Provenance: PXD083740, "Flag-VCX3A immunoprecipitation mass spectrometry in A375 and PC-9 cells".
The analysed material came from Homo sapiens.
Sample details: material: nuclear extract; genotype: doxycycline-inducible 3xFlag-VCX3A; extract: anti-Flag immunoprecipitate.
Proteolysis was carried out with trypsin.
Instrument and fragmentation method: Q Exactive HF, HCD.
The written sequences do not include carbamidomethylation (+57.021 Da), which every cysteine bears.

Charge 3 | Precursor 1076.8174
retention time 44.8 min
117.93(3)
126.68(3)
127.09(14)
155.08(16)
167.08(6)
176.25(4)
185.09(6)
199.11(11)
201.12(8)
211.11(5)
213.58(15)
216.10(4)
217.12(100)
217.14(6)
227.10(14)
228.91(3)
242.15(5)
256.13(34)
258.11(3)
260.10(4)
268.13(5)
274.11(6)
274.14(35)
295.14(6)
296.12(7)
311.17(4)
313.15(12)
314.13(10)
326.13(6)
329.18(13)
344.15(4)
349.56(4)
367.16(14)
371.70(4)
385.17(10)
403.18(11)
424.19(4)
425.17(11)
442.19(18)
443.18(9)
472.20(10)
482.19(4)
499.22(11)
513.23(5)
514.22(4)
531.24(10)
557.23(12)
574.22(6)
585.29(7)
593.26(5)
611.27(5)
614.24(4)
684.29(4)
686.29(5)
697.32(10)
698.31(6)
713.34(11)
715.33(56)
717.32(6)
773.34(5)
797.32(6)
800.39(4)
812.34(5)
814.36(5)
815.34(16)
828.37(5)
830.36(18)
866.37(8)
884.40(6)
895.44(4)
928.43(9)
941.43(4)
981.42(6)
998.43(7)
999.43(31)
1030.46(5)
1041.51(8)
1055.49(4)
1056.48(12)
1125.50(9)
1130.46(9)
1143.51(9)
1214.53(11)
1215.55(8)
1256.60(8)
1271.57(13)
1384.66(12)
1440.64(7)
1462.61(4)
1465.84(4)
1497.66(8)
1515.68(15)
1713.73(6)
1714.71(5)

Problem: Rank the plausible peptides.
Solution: EVDPSTGELQSLQMPESEGPSSLDPSQEGPT (0.99)

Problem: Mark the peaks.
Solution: 127.09 internal GP-CO | 155.08 internal GP | 167.08 internal PS-H2O | 185.09 internal PS | 199.11 y2-H2O | 201.12 a2 | 211.11 b2-H2O | 217.12 y2 | 227.10 internal PE | 242.15 internal LQ | 256.13 y3-H2O | 258.11 internal QE | 260.10 internal QM | 274.14 y3 | 295.14 internal PSQ-H2O | 296.12 internal PES-H2O | 311.17 internal LQS-H2O | 313.15 internal PSQ | 314.13 internal PES | 326.13 b3-H2O | 329.18 internal LQS | 344.15 b3 | 385.17 y4-H2O | 403.18 y4 | 442.19 internal PSQE | 443.18 internal PESE | 472.20 internal PSTGE | 499.22 internal PSQEG | 513.23 y5-H2O | 514.22 y5-NH3 | 531.24 y5 | 585.29 internal PSTGEL | 611.27 b6-H2O | 686.29 b7 | 697.32 y7-H2O | 698.31 y7-NH3 | 715.33 y7 | 797.32 b8-H2O | 812.34 y8-H2O | 815.34 b8 | 830.36 y8 | 928.43 b9 | 1030.46 y10 | 1056.48 b10 | 1125.50 b11-H2O | 1143.51 b11 | 1214.53 y12 | 1256.60 b12 | 1271.57 y13 | 1384.66 b13 | 1515.68 b14 | 1713.73 y17

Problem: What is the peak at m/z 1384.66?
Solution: The peak at m/z 1384.66 is assigned to b13, which represents the first 13 residues (EVDPSTGELQSLQ), charge 1+.